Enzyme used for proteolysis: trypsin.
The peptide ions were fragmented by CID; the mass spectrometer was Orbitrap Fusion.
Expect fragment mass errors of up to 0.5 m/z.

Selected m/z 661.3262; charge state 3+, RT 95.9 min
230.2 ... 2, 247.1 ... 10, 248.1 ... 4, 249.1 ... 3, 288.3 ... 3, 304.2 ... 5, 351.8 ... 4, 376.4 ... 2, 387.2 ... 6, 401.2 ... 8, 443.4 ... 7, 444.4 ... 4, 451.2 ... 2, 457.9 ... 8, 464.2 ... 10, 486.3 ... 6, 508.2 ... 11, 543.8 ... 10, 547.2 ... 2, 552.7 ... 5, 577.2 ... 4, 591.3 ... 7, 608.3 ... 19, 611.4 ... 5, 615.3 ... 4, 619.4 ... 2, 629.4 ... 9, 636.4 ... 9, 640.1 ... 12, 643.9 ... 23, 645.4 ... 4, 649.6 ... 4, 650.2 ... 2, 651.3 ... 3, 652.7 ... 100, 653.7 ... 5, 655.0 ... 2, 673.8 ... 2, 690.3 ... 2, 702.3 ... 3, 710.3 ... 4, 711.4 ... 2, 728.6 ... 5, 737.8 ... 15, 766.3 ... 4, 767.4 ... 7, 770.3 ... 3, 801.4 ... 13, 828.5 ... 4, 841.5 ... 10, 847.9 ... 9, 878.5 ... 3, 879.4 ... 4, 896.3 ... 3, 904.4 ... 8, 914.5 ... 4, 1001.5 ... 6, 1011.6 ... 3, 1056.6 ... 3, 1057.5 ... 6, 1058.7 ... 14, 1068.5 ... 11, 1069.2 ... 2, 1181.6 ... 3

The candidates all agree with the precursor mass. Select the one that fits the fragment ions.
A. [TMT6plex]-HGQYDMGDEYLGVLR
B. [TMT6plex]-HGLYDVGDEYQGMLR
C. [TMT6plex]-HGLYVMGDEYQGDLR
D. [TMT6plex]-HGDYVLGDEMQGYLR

D

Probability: 99%
Annotated peaks: {"288.3": "y(2)", "401.2": "b(5)(2+)", "451.2": "y(3)", "457.9": "b(6)(2+)", "486.3": "b(7)(2+)", "508.2": "y(4)", "543.8": "b(8)(2+)", "591.3": "y(10)(2+)", "608.3": "b(9)(2+)", "636.4": "y(5)", "673.8": "b(10)(2+)", "702.3": "b(4)", "737.8": "b(11)(2+)", "766.3": "b(12)(2+)", "767.4": "y(6)", "801.4": "b(5)", "847.9": "b(13)(2+)", "879.4": "y(7)-17", "904.4": "b(14)(2+)", "914.5": "b(6)", "1068.5": "y(9)", "1181.6": "y(10)"}